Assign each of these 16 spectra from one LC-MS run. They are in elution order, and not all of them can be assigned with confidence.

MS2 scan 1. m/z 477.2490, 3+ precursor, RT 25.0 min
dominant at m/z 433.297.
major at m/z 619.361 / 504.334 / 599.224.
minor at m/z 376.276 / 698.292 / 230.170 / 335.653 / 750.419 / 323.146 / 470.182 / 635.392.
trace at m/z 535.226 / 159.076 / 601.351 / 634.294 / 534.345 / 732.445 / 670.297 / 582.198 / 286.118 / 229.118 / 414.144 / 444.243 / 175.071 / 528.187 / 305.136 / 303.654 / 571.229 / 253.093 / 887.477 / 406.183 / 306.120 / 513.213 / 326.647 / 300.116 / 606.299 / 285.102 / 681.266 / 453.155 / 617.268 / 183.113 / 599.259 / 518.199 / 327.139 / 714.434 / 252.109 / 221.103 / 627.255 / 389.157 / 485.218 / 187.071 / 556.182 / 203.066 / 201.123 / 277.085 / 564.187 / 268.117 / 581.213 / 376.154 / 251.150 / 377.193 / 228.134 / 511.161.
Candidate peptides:
  ANHM(ox)EVLDAGK(tmt) 99%
Modifications: oxidation on M4 and a TMT 6/10/11-plex tag on K11
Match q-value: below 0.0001
From protein: Purine nucleoside phosphorylase (Pnp, P23492)
Protein positions: 255-265
Annotated peaks: 376.276 [y1] | 433.297 [y2] | 504.334 [y3] | 619.361 [y4] | 732.445 [y5] | 323.146 [b3] | 470.182 [b4] | 599.224 [b5] | 300.116 [b5++] | 698.292 [b6] | 601.351 [y4-H2O] | 714.434 [y5-H2O] | 305.136 [b3-H2O] | 306.120 [b3-NH3] | 406.183 [b4-CH4SO] | 453.155 [b4-NH3] | 535.226 [b5-CH4SO] | 581.213 [b5-H2O] | 582.198 [b5-NH3] | 634.294 [b6-CH4SO] | 681.266 [b6-NH3] | 571.229 [a5] | 670.297 [a6] | 159.076 [int(DA-CO)] | 187.071 [int(DA)] | 201.123 [int(EV-CO)] | 229.118 [int(EV)] | 252.109 [int(NH)] | 277.085 [int(M(ox)E)] | 285.102 [int(HM(ox))] | 376.154 [int(M(ox)EV)] | 414.144 [int(HM(ox)E)] | 513.213 [int(HM(ox)EV)] | 528.187 [int(NHM(ox)E)] | 230.170 [cleaved tag]

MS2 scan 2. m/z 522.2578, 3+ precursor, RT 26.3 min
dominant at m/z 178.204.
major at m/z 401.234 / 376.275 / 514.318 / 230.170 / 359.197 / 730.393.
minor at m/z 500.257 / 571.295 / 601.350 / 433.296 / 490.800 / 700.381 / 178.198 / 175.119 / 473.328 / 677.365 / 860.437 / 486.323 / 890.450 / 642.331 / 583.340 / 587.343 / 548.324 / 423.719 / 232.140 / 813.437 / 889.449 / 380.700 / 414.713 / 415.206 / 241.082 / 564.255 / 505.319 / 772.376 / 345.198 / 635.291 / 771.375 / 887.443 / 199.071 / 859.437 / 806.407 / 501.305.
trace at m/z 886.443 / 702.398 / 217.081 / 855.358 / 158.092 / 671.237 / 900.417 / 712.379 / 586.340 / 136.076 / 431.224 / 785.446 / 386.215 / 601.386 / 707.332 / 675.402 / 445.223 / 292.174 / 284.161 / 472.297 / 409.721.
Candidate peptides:
  (tmt)-GNLSEEAANQM(ox)R 99%
Modifications: a TMT 6/10/11-plex tag on the N-terminus and oxidation on M11
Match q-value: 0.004
From protein: Oxygen-dependent coproporphyrinogen-III oxidase, mitochondrial (Cpox, P36552)
Protein positions: 201-212
Termini: one end was not made by the enzyme
Annotated peaks: 175.119 [y1] | 564.255 [y4] | 635.291 [y5] | 401.234 [b2] | 514.318 [b3] | 601.350 [b4] | 730.393 [b5] | 859.437 [b6] | 158.092 [y1-NH3] | 386.215 [y3-CH4SO] | 500.257 [y4-CH4SO] | 571.295 [y5-CH4SO] | 642.331 [y6-CH4SO] | 771.375 [y7-CH4SO] | 900.417 [y8-CH4SO] | 583.340 [b4-H2O] | 712.379 [b5-H2O] | 486.323 [a3] | 702.398 [a5] | 230.170 [cleaved tag]

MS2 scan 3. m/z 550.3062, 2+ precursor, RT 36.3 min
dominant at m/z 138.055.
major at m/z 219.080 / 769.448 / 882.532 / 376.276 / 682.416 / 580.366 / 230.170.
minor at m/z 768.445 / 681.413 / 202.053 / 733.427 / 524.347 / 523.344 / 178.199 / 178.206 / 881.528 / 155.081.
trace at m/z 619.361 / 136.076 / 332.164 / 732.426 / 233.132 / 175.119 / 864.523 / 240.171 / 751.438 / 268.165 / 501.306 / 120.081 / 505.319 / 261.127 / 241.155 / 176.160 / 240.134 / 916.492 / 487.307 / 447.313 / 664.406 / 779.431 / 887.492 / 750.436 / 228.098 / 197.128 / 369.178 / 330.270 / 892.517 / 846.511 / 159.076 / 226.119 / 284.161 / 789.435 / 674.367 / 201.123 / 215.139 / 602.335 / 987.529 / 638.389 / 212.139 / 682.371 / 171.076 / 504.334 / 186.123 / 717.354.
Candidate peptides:
  AM(ox)LSTGFK(tmt) 99%
Modifications: oxidation on M2 and a TMT 6/10/11-plex tag on K8
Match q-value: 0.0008
Annotated peaks: 376.276 [y1] | 523.344 [y2] | 580.366 [y3] | 681.413 [y4] | 768.445 [y5] | 881.528 [y6] | 219.080 [b2] | 332.164 [b3] | 750.436 [y5-H2O] | 155.081 [b2-CH4SO] | 268.165 [b3-CH4SO] | 120.081 [immonium F] | 230.170 [cleaved tag]

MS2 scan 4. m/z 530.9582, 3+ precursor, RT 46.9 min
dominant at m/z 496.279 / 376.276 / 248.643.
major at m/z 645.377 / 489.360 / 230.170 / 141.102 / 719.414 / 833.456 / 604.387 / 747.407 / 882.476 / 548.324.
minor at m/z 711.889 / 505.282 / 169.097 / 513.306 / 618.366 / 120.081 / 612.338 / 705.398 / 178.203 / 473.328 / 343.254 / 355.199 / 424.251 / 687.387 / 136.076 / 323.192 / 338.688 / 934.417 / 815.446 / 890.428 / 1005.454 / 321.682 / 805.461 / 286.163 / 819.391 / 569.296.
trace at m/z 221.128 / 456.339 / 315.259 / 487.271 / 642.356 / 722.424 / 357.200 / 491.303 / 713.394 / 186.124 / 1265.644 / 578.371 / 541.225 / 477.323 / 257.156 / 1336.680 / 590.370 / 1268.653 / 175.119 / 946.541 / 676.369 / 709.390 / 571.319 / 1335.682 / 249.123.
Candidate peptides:
  (tmt)-GHFAAFEEPK(tmt) 40%
  something else 60%
Annotated peaks: 376.276 [y1] | 473.328 [y2] | 424.251 [b2] | 571.319 [b3] | 286.163 [b3++] | 642.356 [b4] | 321.682 [b4++] | 713.394 [b5] | 357.200 [b5++] | 120.081 [immonium F] | 230.170 [cleaved tag]

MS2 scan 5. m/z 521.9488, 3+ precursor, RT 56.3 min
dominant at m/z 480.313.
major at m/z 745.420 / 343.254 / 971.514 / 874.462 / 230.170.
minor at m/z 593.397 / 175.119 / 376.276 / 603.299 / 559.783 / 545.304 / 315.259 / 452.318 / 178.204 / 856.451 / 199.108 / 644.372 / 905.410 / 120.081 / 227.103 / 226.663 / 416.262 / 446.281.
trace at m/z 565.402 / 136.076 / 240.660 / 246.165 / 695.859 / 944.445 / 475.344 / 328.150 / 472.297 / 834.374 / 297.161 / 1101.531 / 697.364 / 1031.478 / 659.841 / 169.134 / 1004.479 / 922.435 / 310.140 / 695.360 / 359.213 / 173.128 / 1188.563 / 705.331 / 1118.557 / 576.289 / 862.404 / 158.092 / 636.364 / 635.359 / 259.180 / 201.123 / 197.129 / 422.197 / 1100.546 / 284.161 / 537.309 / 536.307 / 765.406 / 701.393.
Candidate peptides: no confident match

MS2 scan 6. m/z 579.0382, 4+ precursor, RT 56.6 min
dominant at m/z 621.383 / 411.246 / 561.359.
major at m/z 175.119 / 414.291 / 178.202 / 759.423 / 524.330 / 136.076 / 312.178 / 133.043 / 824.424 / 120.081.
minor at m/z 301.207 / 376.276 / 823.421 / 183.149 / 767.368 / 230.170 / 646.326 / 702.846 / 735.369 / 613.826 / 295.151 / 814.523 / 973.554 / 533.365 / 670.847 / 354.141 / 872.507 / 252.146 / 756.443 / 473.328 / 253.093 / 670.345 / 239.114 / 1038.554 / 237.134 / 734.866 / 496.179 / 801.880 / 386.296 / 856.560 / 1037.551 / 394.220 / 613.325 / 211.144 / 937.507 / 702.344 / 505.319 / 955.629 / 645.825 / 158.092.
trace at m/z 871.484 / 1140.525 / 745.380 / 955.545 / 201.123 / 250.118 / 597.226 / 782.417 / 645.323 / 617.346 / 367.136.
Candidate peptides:
  (tmt)-ALFM(ox)DITHDNEC(cam)PIVHR 99%
Modifications: a TMT 6/10/11-plex tag on the N-terminus, oxidation on M4 and carbamidomethylation on C12
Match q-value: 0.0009
From protein: Glycogen debranching enzyme (Agl, F8VPN4)
Protein positions: 619-635
Termini: one end was not made by the enzyme
Annotated peaks: 175.119 [y1] | 312.178 [y2] | 411.246 [y3] | 524.330 [y4] | 621.383 [y5] | 301.207 [b1] | 414.291 [b2] | 561.359 [b3] | 823.421 [b5] | 1037.551 [b7] | 645.323 [b9++] | 702.344 [b10++] | 158.092 [y1-NH3] | 295.151 [y2-NH3] | 394.220 [y3-NH3] | 759.423 [b5-CH4SO] | 872.507 [b6-CH4SO] | 973.554 [b7-CH4SO] | 386.296 [a2] | 533.365 [a3] | 183.149 [int(PI-CO)] | 211.144 [int(PI)] | 237.134 [int(VH)] | 239.114 [int(TH)] | 253.093 [int(HD)] | 354.141 [int(THD)] | 367.136 [int(HDN)] | 496.179 [int(HDNE)] | 120.081 [immonium F] | 133.043 [immonium C(cam)] | 230.170 [cleaved tag] | 645.825 [b9++ isotope] | 1038.554 [b7 isotope]

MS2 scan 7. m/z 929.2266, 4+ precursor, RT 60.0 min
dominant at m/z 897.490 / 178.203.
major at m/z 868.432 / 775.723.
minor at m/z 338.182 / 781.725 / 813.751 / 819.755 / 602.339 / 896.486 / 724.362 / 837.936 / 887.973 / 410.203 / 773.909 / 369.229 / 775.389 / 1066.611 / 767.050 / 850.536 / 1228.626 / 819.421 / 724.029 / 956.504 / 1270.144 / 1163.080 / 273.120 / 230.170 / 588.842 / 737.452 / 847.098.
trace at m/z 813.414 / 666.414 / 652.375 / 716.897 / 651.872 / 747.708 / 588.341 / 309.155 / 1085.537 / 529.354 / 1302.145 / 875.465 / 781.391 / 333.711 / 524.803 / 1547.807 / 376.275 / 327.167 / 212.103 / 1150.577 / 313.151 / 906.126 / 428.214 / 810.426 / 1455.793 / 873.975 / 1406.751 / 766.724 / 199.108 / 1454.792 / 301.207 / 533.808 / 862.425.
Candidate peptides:
  (tmt)-VISHAISEHVEDAGVHSGDATLMLPTQTISQGAI 90%
Modifications: a TMT 6/10/11-plex tag on the N-terminus
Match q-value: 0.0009
From protein: Carbamoyl-phosphate synthase [ammonia], mitochondrial (Cps1, Q8C196)
Protein positions: 1187-1220
Termini: one end was not made by the enzyme
Annotated peaks: 588.341 [y6] | 529.354 [b3] | 666.414 [b4] | 333.711 [b4++] | 737.452 [b5] | 369.229 [b5++] | 850.536 [b6] | 1066.611 [b8] | 533.808 [b8++] | 602.339 [b9++] | 651.872 [b10++] | 773.909 [b12++] | 837.936 [b14++] | 1085.537 [b19++] | 724.029 [b19+++] | 747.708 [b20+++] | 781.391 [b21+++] | 1455.793 [y14-H2O] | 524.803 [b8-H2O++] | 273.120 [int(SQG)] | 309.155 [int(PTQ-H2O)] | 327.167 [int(PTQ)] | 338.182 [int(ISH)] | 428.214 [int(PTQT)] | 230.170 [cleaved tag] | 652.375 [b10++ isotope] | 724.362 [b19+++ isotope]

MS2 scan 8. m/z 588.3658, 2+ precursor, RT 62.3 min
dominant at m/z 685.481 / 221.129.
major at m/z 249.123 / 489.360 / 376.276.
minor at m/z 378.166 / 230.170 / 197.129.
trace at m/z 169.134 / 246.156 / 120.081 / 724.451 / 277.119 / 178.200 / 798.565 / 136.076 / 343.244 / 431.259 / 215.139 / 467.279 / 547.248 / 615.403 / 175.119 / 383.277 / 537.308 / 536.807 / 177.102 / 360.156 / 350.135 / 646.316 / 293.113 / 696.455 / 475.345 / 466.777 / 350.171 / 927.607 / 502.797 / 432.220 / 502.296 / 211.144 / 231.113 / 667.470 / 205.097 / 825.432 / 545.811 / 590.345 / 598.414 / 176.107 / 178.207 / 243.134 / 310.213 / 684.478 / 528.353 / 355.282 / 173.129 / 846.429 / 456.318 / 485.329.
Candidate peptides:
  TFEIPVIK(tmt) 95%
Modifications: a TMT 6/10/11-plex tag on K8
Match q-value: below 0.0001
From protein: Antiviral innate immune response receptor RIG-I (Rigi, Q6Q899)
Protein positions: 882-889
Annotated peaks: 376.276 [y1] | 489.360 [y2] | 685.481 [y4] | 343.244 [y4++] | 798.565 [y5] | 927.607 [y6] | 249.123 [b2] | 378.166 [b3] | 667.470 [y4-H2O] | 231.113 [b2-H2O] | 360.156 [b3-H2O] | 221.129 [a2] | 350.171 [a3] | 169.134 [int(PV-CO)] | 197.129 [int(PV)] | 211.144 [int(IP)] | 215.139 [int(EI-CO)] | 243.134 [int(EI)] | 277.119 [int(FE)] | 310.213 [int(IPV)] | 120.081 [immonium F] | 230.170 [cleaved tag]

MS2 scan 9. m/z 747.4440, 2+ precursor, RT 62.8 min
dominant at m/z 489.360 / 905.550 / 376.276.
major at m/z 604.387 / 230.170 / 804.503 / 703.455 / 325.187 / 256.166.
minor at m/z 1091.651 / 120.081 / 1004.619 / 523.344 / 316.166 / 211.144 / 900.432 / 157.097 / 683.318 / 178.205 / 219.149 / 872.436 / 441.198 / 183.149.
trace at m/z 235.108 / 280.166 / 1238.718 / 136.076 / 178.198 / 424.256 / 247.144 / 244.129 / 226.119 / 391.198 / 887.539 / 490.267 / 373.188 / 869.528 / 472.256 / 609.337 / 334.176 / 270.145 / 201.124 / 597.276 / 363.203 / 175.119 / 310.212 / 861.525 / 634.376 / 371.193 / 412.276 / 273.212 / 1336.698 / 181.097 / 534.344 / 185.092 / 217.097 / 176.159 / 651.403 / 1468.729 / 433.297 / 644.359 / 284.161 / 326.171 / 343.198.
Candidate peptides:
  GVVFSVTTVDLK(tmt) 99%
Modifications: a TMT 6/10/11-plex tag on K12
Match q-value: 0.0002
From protein: Chloride intracellular channel protein 4 (Clic4, Q9QYB1)
Protein positions: 49-60
Annotated peaks: 376.276 [y1] | 489.360 [y2] | 604.387 [y3] | 703.455 [y4] | 804.503 [y5] | 905.550 [y6] | 1004.619 [y7] | 1091.651 [y8] | 1238.718 [y9] | 157.097 [b2] | 256.166 [b3] | 490.267 [b5] | 887.539 [y6-H2O] | 472.256 [b5-H2O] | 201.124 [int(VT)] | 217.097 [int(FS-H2O)] | 219.149 [int(VF-CO)] | 235.108 [int(FS)] | 247.144 [int(VF)] | 316.166 [int(VFS-H2O)] | 334.176 [int(VFS)] | 120.081 [immonium F] | 230.170 [cleaved tag]

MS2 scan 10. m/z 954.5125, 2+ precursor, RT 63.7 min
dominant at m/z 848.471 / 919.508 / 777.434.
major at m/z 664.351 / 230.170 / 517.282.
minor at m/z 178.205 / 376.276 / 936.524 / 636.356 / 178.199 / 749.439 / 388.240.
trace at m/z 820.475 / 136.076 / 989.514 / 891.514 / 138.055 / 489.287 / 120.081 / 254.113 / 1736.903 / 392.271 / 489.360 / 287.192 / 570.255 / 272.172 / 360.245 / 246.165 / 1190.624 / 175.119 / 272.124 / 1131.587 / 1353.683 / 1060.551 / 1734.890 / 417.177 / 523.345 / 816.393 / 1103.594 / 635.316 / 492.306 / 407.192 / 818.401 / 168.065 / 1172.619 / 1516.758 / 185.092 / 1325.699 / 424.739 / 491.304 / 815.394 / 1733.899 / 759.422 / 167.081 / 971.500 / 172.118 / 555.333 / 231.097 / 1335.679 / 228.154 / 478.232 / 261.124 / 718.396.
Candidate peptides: unidentified

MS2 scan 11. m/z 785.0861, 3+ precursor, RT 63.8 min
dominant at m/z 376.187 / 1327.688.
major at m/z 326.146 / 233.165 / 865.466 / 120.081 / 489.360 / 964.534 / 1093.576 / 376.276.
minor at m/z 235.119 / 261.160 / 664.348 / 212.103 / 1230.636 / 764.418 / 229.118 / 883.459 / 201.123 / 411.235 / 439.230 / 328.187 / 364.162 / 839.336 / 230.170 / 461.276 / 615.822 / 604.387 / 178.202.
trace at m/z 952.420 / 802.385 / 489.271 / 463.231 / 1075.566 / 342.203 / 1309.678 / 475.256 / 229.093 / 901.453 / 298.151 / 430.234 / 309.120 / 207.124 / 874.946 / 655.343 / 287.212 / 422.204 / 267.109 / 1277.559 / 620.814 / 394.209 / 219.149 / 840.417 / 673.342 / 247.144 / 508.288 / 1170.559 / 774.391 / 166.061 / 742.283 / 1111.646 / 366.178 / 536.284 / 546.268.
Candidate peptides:
  FIDLVPNNLPHEVTC(cam)DIK(tmt) 99%
Modifications: carbamidomethylation on C15 and a TMT 6/10/11-plex tag on K18
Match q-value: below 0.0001
From protein: Cytochrome P450 2C54 (Cyp2c54, Q6XVG2)
Protein positions: 358-375
Annotated peaks: 376.276 [y1] | 489.360 [y2] | 604.387 [y3] | 764.418 [y4] | 865.466 [y5] | 964.534 [y6] | 1093.576 [y7] | 1230.636 [y8] | 615.822 [y8++] | 1327.688 [y9] | 664.348 [y9++] | 883.459 [y13++] | 261.160 [b2] | 376.187 [b3] | 489.271 [b4] | 1075.566 [y7-H2O] | 1309.678 [y9-H2O] | 655.343 [y9-H2O++] | 874.946 [y13-NH3++] | 233.165 [a2] | 461.276 [a4] | 201.123 [int(VT)] | 207.124 [int(PH-CO)] | 212.103 [int(PN)] | 229.093 [int(NN)] | 229.118 [int(ID)] | 235.119 [int(PH)] | 267.109 [int(HE)] | 326.146 [int(PNN)] | 328.187 [int(DLV)] | 342.203 [int(IDL)] | 364.162 [int(PHE)] | 366.178 [int(HEV)] | 439.230 [int(PNNL)] | 463.231 [int(PHEV)] | 536.284 [int(PNNLP)] | 673.342 [int(PNNLPH)] | 120.081 [immonium F] | 230.170 [cleaved tag]

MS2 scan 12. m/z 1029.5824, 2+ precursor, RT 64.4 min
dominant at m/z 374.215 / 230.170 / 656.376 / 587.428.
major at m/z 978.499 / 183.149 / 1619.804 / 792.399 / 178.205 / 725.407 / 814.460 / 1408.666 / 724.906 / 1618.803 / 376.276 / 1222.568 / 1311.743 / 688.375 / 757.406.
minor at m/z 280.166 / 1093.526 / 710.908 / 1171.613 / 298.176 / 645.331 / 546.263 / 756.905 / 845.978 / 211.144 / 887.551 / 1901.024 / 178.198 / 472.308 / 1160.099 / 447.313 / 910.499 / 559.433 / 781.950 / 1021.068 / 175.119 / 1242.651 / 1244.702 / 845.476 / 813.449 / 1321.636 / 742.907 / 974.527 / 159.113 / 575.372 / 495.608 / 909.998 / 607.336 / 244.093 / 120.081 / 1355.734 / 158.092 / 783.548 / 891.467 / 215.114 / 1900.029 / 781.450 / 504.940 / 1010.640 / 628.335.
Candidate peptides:
  NK(tmt)LNDLEDALQQAK(tmt) 90%
Modifications: a TMT 6/10/11-plex tag on K2 and a TMT 6/10/11-plex tag on K14
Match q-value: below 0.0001
From protein: Keratin, type II cytoskeletal 1 (KRT1, P04264)
Protein positions: 442-455
Annotated peaks: 376.276 [y1] | 447.313 [y2] | 575.372 [y3] | 887.551 [y6] | 1244.702 [y9] | 472.308 [b2] | 814.460 [b5] | 1171.613 [b8] | 1242.651 [b9] | 1355.734 [b10] | 1021.068 [parent-NH3++] | 230.170 [cleaved tag]

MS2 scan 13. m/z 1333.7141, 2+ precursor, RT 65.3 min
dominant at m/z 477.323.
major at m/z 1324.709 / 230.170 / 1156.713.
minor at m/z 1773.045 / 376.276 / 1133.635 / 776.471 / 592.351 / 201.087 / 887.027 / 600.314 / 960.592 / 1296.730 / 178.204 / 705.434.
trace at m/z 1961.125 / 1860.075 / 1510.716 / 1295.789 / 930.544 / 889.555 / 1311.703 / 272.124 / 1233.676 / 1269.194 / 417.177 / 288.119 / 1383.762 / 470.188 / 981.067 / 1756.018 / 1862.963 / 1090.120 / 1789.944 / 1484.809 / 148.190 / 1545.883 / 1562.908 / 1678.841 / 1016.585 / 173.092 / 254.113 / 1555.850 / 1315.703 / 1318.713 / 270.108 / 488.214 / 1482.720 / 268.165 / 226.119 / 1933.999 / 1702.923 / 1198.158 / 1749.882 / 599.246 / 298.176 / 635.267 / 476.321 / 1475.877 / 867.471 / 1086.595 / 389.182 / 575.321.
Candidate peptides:
  EAAESFATSPLSYRPVAIALDTK(tmt) 99%
Modifications: a TMT 6/10/11-plex tag on K23
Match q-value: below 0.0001
From protein: Pyruvate kinase PKLR (Pklr, P53657)
Protein positions: 136-158
Annotated peaks: 376.276 [y1] | 477.323 [y2] | 592.351 [y3] | 705.434 [y4] | 776.471 [y5] | 889.555 [y6] | 960.592 [y7] | 1156.713 [y9] | 1475.877 [y11] | 1562.908 [y12] | 1773.045 [y14] | 887.027 [y14++] | 1860.075 [y15] | 930.544 [y15++] | 1961.125 [y16] | 981.067 [y16++] | 1016.585 [y17++] | 1090.120 [y18++] | 1133.635 [y19++] | 1198.158 [y20++] | 1233.676 [y21++] | 1269.194 [y22++] | 201.087 [b2] | 272.124 [b3] | 635.267 [b6] | 1510.716 [b14] | 575.321 [y3-NH3] | 1295.789 [y10-NH3] | 1545.883 [y12-NH3] | 1756.018 [y14-NH3] | 254.113 [b3-H2O] | 470.188 [b5-H2O] | 173.092 [a2] | 1482.720 [a14] | 1324.709 [parent-H2O++] | 268.165 [int(PVA)] | 270.108 [int(AES-H2O)] | 288.119 [int(AES)] | 298.176 [int(SPL)] | 230.170 [cleaved tag]

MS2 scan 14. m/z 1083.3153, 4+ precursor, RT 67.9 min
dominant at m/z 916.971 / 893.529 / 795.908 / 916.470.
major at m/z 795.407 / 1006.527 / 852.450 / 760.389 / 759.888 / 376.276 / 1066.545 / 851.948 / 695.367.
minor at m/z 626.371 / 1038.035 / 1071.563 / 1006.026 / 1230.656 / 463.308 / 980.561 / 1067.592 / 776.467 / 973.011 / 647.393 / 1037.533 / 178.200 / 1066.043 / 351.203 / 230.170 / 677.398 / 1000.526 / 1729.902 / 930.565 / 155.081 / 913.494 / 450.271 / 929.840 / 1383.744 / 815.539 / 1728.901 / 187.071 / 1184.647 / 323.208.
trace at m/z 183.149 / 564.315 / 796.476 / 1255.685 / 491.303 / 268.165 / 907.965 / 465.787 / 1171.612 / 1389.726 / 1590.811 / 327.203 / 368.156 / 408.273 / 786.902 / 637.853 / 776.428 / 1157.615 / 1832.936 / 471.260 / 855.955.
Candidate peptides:
  (tmt)-K(tmt)LDDQSEDEALELEGPLIM(ox)PGSGSIYSSPGLYSK(tmt) isolated at M+1 90%
  (tmt)-K(tmt)LDDQSEDEALELEGPLIMP(ox)GSGSIYSSPGLYSK(tmt) isolated at M+1 5%
Localization is not certain.
Modifications: a TMT 6/10/11-plex tag on the N-terminus, a TMT 6/10/11-plex tag on K1, oxidation on M19 and a TMT 6/10/11-plex tag on K34
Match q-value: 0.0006
From protein: Fermitin family homolog 2 (Fermt2, Q8CIB5)
Protein positions: 154-187
Annotated peaks, taking the likeliest candidate: 376.276 [y1] | 463.308 [y2] | 626.371 [y3] | 796.476 [y5] | 893.529 [y6] | 980.561 [y7] | 1067.592 [y8] | 1230.656 [y9] | 1728.901 [y15] | 815.539 [b3] | 408.273 [b3++] | 930.565 [b4] | 465.787 [b4++] | 637.853 [b7++] | 1389.726 [b8] | 695.367 [b8++] | 759.888 [b9++] | 795.407 [b10++] | 851.948 [b11++] | 916.470 [b12++] | 973.011 [b13++] | 1037.533 [b14++] | 1066.043 [b15++] | 855.955 [y15-H2O++] | 155.081 [int(GP)] | 187.071 [int(EG)] | 268.165 [int(GPL)] | 230.170 [cleaved tag] | 760.389 [b9++ isotope] | 795.908 [b10++ isotope] | 852.450 [b11++ isotope] | 916.971 [b12++ isotope] | 1038.035 [b14++ isotope] | 1066.545 [b15++ isotope] | 1729.902 [y15 isotope]

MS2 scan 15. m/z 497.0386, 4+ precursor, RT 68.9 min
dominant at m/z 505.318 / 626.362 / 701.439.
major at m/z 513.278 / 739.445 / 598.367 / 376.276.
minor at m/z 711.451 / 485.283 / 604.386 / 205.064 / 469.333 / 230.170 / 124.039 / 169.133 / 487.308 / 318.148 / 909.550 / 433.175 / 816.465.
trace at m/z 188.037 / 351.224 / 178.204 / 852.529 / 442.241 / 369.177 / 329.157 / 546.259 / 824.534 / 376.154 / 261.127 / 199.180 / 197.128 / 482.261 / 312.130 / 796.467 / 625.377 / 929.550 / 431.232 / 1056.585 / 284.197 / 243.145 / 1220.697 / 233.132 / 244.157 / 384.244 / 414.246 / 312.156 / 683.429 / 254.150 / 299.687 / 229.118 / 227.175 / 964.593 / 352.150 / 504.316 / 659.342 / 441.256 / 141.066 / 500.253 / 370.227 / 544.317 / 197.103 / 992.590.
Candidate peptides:
  GRDLAILLGM(ox)LDPVEK(tmt) 99%
Modifications: oxidation on M10 and a TMT 6/10/11-plex tag on K16
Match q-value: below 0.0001
From protein: Peroxiredoxin-6 (Prdx6, O08709)
Protein positions: 107-122
Annotated peaks: 376.276 [y1] | 505.318 [y2] | 604.386 [y3] | 701.439 [y4] | 351.224 [y4++] | 816.465 [y5] | 929.550 [y6] | 329.157 [b3] | 442.241 [b4] | 513.278 [b5] | 626.362 [b6] | 739.445 [b7] | 370.227 [b7++] | 852.529 [b8] | 909.550 [b9] | 1056.585 [b10] | 487.308 [y2-H2O] | 244.157 [y2-H2O++] | 683.429 [y4-H2O] | 197.103 [b2-NH3] | 312.130 [b3-NH3] | 992.590 [b10-CH4SO] | 1220.697 [b12-CH4SO] | 414.246 [a4] | 485.283 [a5] | 598.367 [a6] | 711.451 [a7] | 824.534 [a8] | 169.133 [int(PV-CO)] | 197.128 [int(PV)] | 199.180 [int(IL-CO)] | 205.064 [int(GM(ox))] | 227.175 [int(IL)] | 229.118 [int(DL)] | 233.132 [int(M(ox)L-CO)] | 261.127 [int(M(ox)L)] | 284.197 [int(LLG)] | 312.156 [int(DPV)] | 318.148 [int(LGM(ox))] | 376.154 [int(M(ox)LD)] | 431.232 [int(LLGM(ox))] | 433.175 [int(GM(ox)LD)] | 230.170 [cleaved tag]

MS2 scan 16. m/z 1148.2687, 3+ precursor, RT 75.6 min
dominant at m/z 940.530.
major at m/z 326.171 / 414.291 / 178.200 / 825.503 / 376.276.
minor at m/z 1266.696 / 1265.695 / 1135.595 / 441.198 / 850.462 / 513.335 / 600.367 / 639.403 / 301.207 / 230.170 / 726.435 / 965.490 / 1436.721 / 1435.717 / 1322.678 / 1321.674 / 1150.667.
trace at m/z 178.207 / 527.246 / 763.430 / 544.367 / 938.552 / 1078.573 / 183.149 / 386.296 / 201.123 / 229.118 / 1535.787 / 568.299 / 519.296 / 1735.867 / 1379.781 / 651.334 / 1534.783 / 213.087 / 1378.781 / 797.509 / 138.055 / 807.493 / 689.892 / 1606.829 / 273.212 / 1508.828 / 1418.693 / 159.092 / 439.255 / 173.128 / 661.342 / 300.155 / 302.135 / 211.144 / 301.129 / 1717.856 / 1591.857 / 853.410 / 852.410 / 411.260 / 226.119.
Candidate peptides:
  (tmt)-ALPQSVDPLDIETVEAVNWGLDSYSHK(tmt) isolated at M+1 75%
  (tmt)-ALPQSVDPLDIETVEAVN(deam)WGLDSYSHK(tmt) 10%
  something else 15%
Deamidation and a 13C precursor both add about 1 Da.
From protein: FHF complex subunit HOOK interacting protein 2A (Fhip2a, Q8CDM8)
Protein positions: 319-345
Annotated peaks, taking the likeliest candidate: 376.276 [y1] | 513.335 [y2] | 600.367 [y3] | 763.430 [y4] | 850.462 [y5] | 965.490 [y6] | 1078.573 [y7] | 1135.595 [y8] | 568.299 [y8++] | 1321.674 [y9] | 661.342 [y9++] | 1435.717 [y10] | 1534.783 [y11] | 301.207 [b1] | 414.291 [b2] | 639.403 [b4] | 726.435 [b5] | 825.503 [b6] | 940.530 [b7] | 1150.667 [b9] | 1265.695 [b10] | 1378.781 [b11] | 1418.693 [y10-NH3] | 807.493 [b6-H2O] | 273.212 [a1] | 386.296 [a2] | 797.509 [a6] | 173.128 [int(TV-CO)] | 183.149 [int(LP-CO)] | 201.123 [int(TV)] | 211.144 [int(LP)] | 213.087 [int(DP)] | 226.119 [int(PQ)] | 229.118 [int(LD)] | 300.155 [int(VEA)] | 301.129 [int(NW)] | 302.135 [int(SVD)] | 326.171 [int(DPL)] | 439.255 [int(PLDI)] | 441.198 [int(DPLD)] | 527.246 [int(PQSVD)] | 159.092 [immonium W] | 230.170 [cleaved tag] | 1266.696 [b10 isotope] | 1322.678 [y9 isotope] | 1379.781 [b11 isotope] | 1436.721 [y10 isotope] | 1535.787 [y11 isotope]

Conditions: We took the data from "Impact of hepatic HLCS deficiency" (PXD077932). Taxonomy: Mus musculus. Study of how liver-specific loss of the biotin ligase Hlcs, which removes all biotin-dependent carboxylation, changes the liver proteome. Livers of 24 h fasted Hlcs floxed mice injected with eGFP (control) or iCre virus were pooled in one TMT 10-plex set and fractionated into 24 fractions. Sample conditions: run type: fraction series; material: liver; genotype: Hlcs floxed; time: 24 h fasted; tmt mix: eGFP-injected control and iCre-injected Hlcs liver knockout; fraction: 3. Proteins were subjected to digestion with trypsin. Measured on Orbitrap Fusion Lumos (HCD).